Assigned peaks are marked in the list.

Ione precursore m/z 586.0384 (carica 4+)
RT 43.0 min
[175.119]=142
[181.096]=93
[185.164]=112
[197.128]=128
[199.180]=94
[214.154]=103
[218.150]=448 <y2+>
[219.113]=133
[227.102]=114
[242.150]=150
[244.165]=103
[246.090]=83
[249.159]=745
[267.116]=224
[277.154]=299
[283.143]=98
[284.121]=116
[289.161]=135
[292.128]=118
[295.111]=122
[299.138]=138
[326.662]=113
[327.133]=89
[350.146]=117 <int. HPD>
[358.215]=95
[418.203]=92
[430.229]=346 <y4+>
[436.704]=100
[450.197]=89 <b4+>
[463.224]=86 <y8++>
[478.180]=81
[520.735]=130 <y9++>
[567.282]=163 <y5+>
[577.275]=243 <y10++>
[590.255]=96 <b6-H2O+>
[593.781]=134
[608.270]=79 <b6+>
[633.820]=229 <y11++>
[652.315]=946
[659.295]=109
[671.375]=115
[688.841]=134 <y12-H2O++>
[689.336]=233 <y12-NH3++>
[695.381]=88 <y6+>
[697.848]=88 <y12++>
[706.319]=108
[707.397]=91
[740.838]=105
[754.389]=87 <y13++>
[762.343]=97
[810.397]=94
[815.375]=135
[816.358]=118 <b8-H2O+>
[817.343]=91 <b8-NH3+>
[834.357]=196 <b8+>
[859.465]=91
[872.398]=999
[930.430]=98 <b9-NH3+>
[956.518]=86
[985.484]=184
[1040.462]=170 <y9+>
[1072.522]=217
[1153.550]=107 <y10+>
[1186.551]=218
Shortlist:
  TGYQTGPEIQILDN[+0.9840]DKHPDAK | 98%
PTMs: deamidation on N14; Elemental formula: C101H157N27O37; Calculated mass: 2340.1234 Da; Matched intensity: 31%; Bond coverage: 12 of 20; Observed mass: 2340.124 Da; Order taken from the database: T1-Q4, T5-G6, P7-E8, N14-D15, P18-D19, A20-K21

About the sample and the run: Derived from Maribacter sp. MAR_2009_72. The sample: strain: MAR_2009_72 (DSM 29384); material: cells; medium: HaHa_100V with 0.3 g/L casamino acids; treatment: galactose; dose: 2 g/L; time: harvest at OD600 0.25. Digestion enzyme: trypsin. Acquisition details: instrument Q Exactive HF, fragmentation HCD.